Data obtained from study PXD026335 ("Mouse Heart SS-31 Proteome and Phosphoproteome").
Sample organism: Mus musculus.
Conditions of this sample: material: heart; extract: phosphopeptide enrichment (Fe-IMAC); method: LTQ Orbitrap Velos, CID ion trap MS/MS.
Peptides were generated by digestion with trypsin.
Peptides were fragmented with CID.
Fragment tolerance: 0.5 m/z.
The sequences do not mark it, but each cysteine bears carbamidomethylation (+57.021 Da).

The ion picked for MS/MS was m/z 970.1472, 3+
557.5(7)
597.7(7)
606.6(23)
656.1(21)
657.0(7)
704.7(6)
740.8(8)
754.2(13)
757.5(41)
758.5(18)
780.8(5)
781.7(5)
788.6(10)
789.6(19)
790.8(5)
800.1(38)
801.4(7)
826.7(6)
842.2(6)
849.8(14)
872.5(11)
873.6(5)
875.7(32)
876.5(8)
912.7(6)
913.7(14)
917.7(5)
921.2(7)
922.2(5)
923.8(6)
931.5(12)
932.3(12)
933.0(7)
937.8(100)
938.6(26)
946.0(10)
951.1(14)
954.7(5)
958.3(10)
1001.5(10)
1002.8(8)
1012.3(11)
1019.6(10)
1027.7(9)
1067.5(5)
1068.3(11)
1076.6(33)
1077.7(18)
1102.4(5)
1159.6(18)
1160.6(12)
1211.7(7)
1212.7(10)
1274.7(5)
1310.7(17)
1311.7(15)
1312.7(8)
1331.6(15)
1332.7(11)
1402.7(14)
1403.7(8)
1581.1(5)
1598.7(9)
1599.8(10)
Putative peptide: LGS[Phospho]PARHSPLDVPVAGDGTEDPSLTALR
Confidence in the match: possible
Other candidates: LGSPARHS[Phospho]PLDVPVAGDGTEDPSLTALR (unlikely)
Annotated peaks, assuming the first: 557.5 b11-H3PO4++, 606.6 b11++ or b12-H3PO4++, 656.1 b12++, 754.2 b14++, 757.5 y7+, 758.5 y7+ iso1, 789.6 b15++, 800.1 y16++, 826.7 b17-H3PO4++, 849.8 y17++, 872.5 y8+, 873.6 y8+ iso1, 875.7 b17++, 913.7 y26+++, 937.8 precursor-H3PO4+++, 1001.5 y9+, 1012.3 y20++, 1027.7 b21-H3PO4++, 1067.5 b21-H2O++, 1076.6 b21++, 1102.4 y10+, 1159.6 y11+, 1160.6 y11+ iso1, 1211.7 b11+, 1212.7 b12-H3PO4+, 1274.7 y12+, 1310.7 b12+, 1311.7 b12+ iso1, 1331.6 y13+, 1332.7 y13+ iso1, 1402.7 y14+, 1403.7 y14+ iso1, 1598.7 y16+, 1599.8 y16+ iso1